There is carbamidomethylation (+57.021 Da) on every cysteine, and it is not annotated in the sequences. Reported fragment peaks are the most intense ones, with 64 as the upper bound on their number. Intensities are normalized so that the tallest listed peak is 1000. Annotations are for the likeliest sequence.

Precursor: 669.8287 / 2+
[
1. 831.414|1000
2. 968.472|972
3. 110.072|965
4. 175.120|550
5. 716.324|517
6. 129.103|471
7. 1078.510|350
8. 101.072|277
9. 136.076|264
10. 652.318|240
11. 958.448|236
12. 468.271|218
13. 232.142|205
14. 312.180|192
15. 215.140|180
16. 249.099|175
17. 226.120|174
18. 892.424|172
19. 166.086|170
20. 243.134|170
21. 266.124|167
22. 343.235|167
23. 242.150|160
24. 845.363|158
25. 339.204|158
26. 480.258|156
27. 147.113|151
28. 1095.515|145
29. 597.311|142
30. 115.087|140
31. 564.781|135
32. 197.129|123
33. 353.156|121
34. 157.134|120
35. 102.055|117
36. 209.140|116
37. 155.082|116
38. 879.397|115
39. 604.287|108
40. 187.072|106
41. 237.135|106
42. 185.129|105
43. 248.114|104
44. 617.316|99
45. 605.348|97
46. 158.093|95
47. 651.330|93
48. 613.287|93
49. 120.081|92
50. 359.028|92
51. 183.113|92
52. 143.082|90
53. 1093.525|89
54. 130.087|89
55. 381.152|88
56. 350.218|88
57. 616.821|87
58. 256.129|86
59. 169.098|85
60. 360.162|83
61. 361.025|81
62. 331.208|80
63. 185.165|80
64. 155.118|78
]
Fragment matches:
175.120 y1 +R
232.142 y2 +G
331.208 y3 +V
468.271 y4 +H
597.311 y5 +E
831.414 y7 +YA
968.472 y8 +H
613.287 y10^2+ +EQ
243.134 b2 +LE
158.093 y1-NH3
651.330 y6-NH3
1078.510 y9-H2O
604.287 y10-H2O^2+
215.140 a2
209.140 internal-HV-CO
237.135 internal-HV
266.124 internal-QH
101.072 imm. Q
102.055 imm. E
110.072 imm. H
136.076 imm. Y
Interpretation: LEQHYAEHVGR [99%]
Modifications: none; Elemental formula: C58H87N19O18; Monoisotopic mass: 1337.6476 Da; Intensity explained: 51%; Measured neutral mass: 1337.643 Da; Cleavage: one end was not made by the enzyme

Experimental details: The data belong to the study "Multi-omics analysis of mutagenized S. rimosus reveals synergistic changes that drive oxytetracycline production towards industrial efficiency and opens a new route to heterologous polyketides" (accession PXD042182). The sample analysed here came from Streptomyces rimosus subsp. rimosus. Recorded for this sample: material: cells. The protease used was trypsin. Mass spectrometer used: Q Exactive HF. Fragment peaks have been charge-reduced to 1+ wherever their charge could be determined.